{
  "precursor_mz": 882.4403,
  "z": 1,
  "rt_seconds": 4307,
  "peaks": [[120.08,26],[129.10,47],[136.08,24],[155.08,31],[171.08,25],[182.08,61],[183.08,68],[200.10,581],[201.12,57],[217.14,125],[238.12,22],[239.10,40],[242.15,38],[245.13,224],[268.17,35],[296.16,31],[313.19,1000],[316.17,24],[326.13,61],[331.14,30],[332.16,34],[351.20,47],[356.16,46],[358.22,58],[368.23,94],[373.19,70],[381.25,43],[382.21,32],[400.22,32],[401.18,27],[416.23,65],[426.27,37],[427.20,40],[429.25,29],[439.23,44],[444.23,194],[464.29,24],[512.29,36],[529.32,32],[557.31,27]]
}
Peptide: AQLMISGY [very strong]
Calculated mass: 881.4317 Da; Error: +1.5 ppm; Intensity explained: 77%; Species: Homo sapiens; Order not fixed by the main ion series: A1-Q2
Peak identities: b3 (313.19), b2 (200.10), LM internal (245.13), b4 (444.23), LM-CO internal (217.14), QLM internal (373.19), a4 (416.23), y3 (326.13), y1 (182.08), LMI internal (358.22), IS internal (201.12), b4-NH3 (427.20), y2 (239.10), QL internal (242.15), MIS internal (332.16), a5 (529.32), b5 (557.31), Y immonium (136.08)

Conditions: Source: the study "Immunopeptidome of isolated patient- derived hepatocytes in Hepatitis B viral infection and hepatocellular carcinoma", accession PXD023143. The biological material was derived from Homo sapiens. The study maps HLA class I peptides presented by primary hepatocytes isolated from liver tissue of patients with HBV infection and/or hepatocellular carcinoma, to find HBV-derived and tumour-associated antigen peptides for immunotherapy. Hepatocytes from tumour-free and tumour tissues were isolated without perfusion, HLA-I complexes were immunoprecipitated, and the eluted peptides were identified by LC-MS/MS. Recorded for this sample: extract: HLA-I bound peptides (immunoprecipitation). A protease was not used on the sample before the peptides were measured. Mass spectrometer: Orbitrap Fusion Lumos. Fragmentation method: HCD.